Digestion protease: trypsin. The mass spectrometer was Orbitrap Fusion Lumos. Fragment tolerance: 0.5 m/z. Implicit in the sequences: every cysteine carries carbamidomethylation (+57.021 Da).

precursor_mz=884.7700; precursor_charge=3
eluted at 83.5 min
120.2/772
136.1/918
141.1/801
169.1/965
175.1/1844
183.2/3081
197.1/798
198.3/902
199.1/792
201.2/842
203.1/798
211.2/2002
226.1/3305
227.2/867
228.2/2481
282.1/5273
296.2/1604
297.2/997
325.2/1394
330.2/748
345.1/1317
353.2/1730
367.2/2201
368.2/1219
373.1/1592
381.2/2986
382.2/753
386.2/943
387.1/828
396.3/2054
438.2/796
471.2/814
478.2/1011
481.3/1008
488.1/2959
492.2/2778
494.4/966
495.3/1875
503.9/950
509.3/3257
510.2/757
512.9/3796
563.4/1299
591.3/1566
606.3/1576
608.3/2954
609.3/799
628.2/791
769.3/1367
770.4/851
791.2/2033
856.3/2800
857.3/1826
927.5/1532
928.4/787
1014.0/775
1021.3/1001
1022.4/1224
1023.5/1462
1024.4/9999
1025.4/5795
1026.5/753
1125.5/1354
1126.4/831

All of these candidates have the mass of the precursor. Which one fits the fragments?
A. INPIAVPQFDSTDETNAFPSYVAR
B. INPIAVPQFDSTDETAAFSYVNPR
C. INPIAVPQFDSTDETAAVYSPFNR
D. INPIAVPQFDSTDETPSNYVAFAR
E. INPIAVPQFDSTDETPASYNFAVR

Selected: E, INPIAVPQFDSTDETPASYNFAVR.

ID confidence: 0.99
Fragment ions: y9 = 1024.4 | y9 13C = 1025.4 | y9^2+ = 512.9 | b5 = 509.3 | b6 = 608.3 | y7 = 856.3 | y4 = 492.2 | b2 = 228.2 | y1 = 175.1 | y7 13C = 857.3 | y5 = 606.3 | y8 = 927.5 | b3 = 325.2 | y6 = 769.3 | y10 = 1125.5 | y3 = 345.1 | y10^2+ = 563.4 | a5 = 481.3 | Imm-Y = 136.1 | y6 13C = 770.4 | y10 13C = 1126.4 | b6 13C = 609.3 | b4 = 438.2 | y11^2+ = 628.2 | y8 13C = 928.4 | y18-18^2+ = 1014.0 | Imm-F = 120.2 | b5 13C = 510.2